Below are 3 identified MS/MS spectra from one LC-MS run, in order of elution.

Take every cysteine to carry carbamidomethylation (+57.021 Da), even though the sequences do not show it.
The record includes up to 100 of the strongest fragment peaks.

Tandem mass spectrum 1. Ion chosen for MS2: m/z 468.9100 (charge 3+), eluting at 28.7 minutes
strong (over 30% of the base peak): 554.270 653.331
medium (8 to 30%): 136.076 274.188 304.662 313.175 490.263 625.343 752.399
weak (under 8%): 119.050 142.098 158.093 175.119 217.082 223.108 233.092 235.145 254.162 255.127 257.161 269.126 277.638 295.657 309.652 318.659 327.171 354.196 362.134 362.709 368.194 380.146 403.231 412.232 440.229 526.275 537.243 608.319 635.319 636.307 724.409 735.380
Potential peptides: {"PRGENVVYSEVR": "highly likely"}
PTMs: none; Elemental formula: C60H97N19O20; Backbone bonds with an ion: 9 of 11; Observed mass: 1403.708 Da
Fragment annotation:
136.076 imm. Y
158.093 y1-NH3
175.119 y1
217.082 internal-SE
254.162 b2
257.161 y2-NH3
269.126 b5-NH3 2+
274.188 y2
277.638 b5 2+
318.659 b6-NH3 2+
327.171 b6 2+
362.134 internal-YSE-H2O
368.194 b7-NH3 2+
380.146 internal-YSE
403.231 y3
412.232 a4
440.229 b4
490.263 y4
526.275 a5
537.243 b5-NH3
554.270 b5
625.343 a6
636.307 b6-NH3
653.331 b6
724.409 a7
735.380 b7-NH3
752.399 b7

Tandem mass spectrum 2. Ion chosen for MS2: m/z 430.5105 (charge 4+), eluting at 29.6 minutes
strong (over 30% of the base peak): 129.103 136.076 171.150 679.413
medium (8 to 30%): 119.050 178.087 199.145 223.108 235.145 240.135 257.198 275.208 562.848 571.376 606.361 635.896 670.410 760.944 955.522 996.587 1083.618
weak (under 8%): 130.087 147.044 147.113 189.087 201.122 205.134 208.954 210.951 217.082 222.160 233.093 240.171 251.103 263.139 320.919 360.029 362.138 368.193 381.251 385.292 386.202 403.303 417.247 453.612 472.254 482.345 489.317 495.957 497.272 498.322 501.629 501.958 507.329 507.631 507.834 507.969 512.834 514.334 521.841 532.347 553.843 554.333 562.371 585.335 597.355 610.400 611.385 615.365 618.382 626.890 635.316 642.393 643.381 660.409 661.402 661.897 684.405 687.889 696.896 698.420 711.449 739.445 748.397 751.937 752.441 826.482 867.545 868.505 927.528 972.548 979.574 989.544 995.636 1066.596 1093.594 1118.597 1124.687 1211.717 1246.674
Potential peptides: {"VVYSEVRIIQEKKK": "almost certain"}
PTMs: none; Elemental formula: C78H135N21O22; Backbone bonds with an ion: 10 of 13; Observed mass: 1718.013 Da
Fragment annotation:
129.103 y1-H2O
130.087 y1-NH3
136.076 imm. Y
147.113 y1
171.150 a2
189.087 internal-SE-CO
199.145 b2
217.082 internal-SE
223.108 internal-YS-CO
233.093 internal-YS-H2O
235.145 internal-VY-CO
251.103 internal-YS
257.198 y2-H2O
263.139 internal-VY
275.208 y2
368.193 internal-QEK-H2O
381.251 y9 3+
385.292 y3-H2O
386.202 internal-QEK
403.303 y3
472.254 internal-SEVR
482.345 internal-VRII
507.631 y12 3+
507.969 y12 3+ iso1
512.834 y8-H2O 2+
514.334 y4-H2O
521.841 y8 2+
532.347 y4
562.371 y9-H2O 2+
571.376 y9 2+
585.335 b10-H2O 2+
626.890 y10-H2O 2+
635.896 y10 2+
642.393 y5-H2O
643.381 y5-NH3
660.409 y5
670.410 y11-H2O 2+
679.413 y11 2+
751.937 y12-H2O 2+
752.441 y12-H2O 2+ iso1
760.944 y12 2+

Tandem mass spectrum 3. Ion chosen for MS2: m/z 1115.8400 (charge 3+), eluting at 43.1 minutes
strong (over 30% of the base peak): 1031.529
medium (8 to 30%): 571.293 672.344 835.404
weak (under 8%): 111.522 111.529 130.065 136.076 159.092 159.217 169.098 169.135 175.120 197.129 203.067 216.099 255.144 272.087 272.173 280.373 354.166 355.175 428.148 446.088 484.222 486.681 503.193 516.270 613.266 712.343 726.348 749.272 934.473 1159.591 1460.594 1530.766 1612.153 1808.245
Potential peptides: {"SDSDSQEPTYHNVPAWEELQPVYTNANPR as its M+1 isotope": "highly likely"}
PTMs: none; Elemental formula: C145H210N40O52; Backbone bonds with an ion: 11 of 28; Observed mass: 3344.498 Da (M+1 peak)
Fragment annotation:
136.076 imm. Y
159.092 imm. W
169.098 internal-PA
169.135 internal-VP-CO
175.120 y1
197.129 internal-VP
203.067 b2
216.099 internal-SQ
255.144 y2-NH3
272.087 b3-H2O
272.173 y2
355.175 internal-PAW
484.222 internal-PAWE
516.270 y9 2+
571.293 y5
613.266 internal-PAWEE
672.344 y6
712.343 internal-PTYHNV
726.348 internal-PAWEEL
835.404 y7
934.473 y8
1031.529 y9
1159.591 y10
1460.594 b13
1530.766 y13

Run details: Source organism: Homo sapiens. Ion dissociation was performed by HCD.